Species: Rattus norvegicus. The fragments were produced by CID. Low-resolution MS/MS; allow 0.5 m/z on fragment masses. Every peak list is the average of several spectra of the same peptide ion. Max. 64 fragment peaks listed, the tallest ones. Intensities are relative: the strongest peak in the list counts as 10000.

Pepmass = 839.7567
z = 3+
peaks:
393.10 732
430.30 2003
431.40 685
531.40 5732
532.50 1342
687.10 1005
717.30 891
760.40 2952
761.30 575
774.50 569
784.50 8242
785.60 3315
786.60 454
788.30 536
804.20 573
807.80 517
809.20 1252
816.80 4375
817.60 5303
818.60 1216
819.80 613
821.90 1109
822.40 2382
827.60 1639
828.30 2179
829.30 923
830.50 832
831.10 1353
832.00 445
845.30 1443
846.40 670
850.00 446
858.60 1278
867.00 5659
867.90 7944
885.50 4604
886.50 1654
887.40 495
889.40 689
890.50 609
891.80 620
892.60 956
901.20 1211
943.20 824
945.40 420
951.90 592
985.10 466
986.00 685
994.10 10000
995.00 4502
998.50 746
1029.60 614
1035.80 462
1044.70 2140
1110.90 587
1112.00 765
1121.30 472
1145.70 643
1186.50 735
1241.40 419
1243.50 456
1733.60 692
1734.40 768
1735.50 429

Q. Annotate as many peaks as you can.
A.
430.30 y3
431.40 y3 isotope
531.40 y4
532.50 y4 isotope
687.10 b13^2+
717.30 b6
760.40 b14^2+
774.50 b7
784.50 y7
785.60 y7 isotope
816.80 b15^2+
845.30 b8
846.40 b8 isotope
858.60 b16-18^2+
867.90 b16^2+
885.50 y8
886.50 y8 isotope
901.20 y17^2+
985.10 b19-18^2+
994.10 b19^2+
998.50 y9
1029.60 y20-18^2+
1044.70 b20^2+
1145.70 y10

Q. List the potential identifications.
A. MFYSSTGAPISVMFLTPGVTPWK
Confidence in the match: almost certain, 99%
Lower-ranked matches: none